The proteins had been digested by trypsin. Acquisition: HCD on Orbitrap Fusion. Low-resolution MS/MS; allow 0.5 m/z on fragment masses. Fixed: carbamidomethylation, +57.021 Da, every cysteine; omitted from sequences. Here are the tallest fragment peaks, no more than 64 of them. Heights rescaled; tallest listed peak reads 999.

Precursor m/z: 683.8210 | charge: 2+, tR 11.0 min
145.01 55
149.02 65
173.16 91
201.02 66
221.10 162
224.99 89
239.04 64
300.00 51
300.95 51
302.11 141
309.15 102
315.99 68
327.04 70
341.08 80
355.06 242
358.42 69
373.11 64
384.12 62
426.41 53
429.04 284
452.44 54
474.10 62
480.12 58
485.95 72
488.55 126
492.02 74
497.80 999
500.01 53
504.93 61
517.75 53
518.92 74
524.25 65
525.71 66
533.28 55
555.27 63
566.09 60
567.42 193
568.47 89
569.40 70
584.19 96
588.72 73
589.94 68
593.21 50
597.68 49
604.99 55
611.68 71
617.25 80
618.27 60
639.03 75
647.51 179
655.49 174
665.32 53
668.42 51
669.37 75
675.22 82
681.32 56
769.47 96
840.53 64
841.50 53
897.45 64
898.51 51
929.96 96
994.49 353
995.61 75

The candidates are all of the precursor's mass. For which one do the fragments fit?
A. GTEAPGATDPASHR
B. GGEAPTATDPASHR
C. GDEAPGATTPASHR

Option C.

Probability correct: 0.99
Peaks accounted for:
y(5) 567.42
y(6) 668.42
y(7) 769.47
y(8) 840.53
y(10) 994.49
y(10)++ 497.80
y(13)++ 655.49
b(2) 173.16
b(3) 302.11
b(4) 373.11
b(4)-H2O 355.06
b(8)-H2O 681.32
y(5) isotope 568.47
y(10) isotope 995.61